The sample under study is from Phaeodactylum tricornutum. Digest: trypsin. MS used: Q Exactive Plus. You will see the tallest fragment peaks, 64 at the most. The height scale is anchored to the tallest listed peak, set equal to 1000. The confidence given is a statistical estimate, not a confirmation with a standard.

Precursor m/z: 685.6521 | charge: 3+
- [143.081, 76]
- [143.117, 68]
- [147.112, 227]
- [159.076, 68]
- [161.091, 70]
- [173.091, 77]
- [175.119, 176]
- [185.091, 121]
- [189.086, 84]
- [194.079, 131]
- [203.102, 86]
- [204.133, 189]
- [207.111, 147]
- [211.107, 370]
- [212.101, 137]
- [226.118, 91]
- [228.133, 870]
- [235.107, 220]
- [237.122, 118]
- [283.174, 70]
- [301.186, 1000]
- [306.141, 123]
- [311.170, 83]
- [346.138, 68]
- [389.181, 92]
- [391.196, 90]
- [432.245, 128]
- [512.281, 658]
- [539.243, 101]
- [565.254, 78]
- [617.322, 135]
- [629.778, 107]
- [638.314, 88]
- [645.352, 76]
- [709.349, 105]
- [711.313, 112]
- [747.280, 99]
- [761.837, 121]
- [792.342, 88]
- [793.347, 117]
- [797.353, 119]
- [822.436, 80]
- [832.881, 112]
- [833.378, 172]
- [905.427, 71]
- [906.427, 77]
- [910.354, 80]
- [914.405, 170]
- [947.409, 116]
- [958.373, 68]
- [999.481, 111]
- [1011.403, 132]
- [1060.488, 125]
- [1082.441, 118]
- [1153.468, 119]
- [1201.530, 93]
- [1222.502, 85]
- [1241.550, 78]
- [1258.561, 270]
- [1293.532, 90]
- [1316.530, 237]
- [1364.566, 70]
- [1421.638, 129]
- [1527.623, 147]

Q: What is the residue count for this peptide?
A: Length: 19 residues.

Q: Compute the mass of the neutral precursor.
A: 2053.934 Da = 3 × (m/z − 1.00728).

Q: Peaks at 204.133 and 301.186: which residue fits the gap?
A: Observed difference: 97.053. Matching residue: proline (P). Residue mass: 97.053.

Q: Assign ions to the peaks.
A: 147.112: y_1+; 204.133: y_2+; 301.186: y_3+; 512.281: y_5+; 999.481: y_9+; 1201.530: y_11+; 1258.561: y_12+; 629.778: y_12++; 711.313: y_13++; 761.837: y_14++; 797.353: y_15++; 832.881: y_16++; 914.405: y_17++; 228.133: b_2+; 391.196: b_3+; 283.174: y_3-H2O+; 211.107: b_2-NH3+; 143.081: int. AA; 173.091: int. AT; 207.111: int. YA-CO; 212.101: int. PN; 235.107: int. YA; 306.141: int. YAA; 833.378: y_16++ isotope

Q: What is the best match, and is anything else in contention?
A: VQYAATYGSDSERDPNPGK, 0.99

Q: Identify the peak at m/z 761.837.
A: m/z 761.837 is y_14++: the last 14 residues (TYGSDSERDPNPGK), charge 2+.

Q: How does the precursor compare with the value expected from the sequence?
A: The deviation from the calculated m/z of 685.6520 is +0.2 ppm.

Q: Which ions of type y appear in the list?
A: y1, y2, y3, y5, y9, y11, y12, y13, y14, y15, y16 and y17.